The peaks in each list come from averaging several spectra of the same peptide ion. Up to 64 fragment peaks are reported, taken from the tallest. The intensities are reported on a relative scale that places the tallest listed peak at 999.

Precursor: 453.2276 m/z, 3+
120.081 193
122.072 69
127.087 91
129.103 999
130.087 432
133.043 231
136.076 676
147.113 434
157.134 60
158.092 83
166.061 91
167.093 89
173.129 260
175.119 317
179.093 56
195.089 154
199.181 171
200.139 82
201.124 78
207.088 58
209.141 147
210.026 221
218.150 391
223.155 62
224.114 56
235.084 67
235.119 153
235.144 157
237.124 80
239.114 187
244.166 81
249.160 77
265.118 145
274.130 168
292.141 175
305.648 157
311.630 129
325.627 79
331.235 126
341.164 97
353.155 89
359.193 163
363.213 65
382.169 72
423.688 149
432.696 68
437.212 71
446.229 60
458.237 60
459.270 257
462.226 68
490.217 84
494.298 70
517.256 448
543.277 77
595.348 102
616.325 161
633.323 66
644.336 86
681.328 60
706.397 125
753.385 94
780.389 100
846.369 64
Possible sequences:
#1 THNHC(cam)LTYIAK (confidence 99%)
Theoretical neutral mass: 1356.6609 Da
Backbone bonds with an ion: 9 of 10
Protein match: Lipopolysaccharide core heptose(II)-phosphate phosphatase (ais, P45565)
Location: 157-167
Order not shown by the fragments: T1-H2
Marked peaks: y1-H2O = 129.103 | Y immonium = 136.076 | y1 = 147.113 | y1-NH3 = 130.087 | y2 = 218.150 | C(cam) immonium = 133.043 | b2 = 239.114 | b7-H2O^2+ = 423.688 | y3 = 331.235 | y5 = 595.348 | b3 = 353.155 | b4 = 490.217 | y2-H2O = 200.139 | b5^2+ = 325.627 | y2-NH3 = 201.124 | b6^2+ = 382.169 | y4 = 494.298 | a4 = 462.226 | b7^2+ = 432.696 | b7-H2O = 846.369

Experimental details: Sampled organism(s): Escherichia coli. Fragmentation was done with HCD.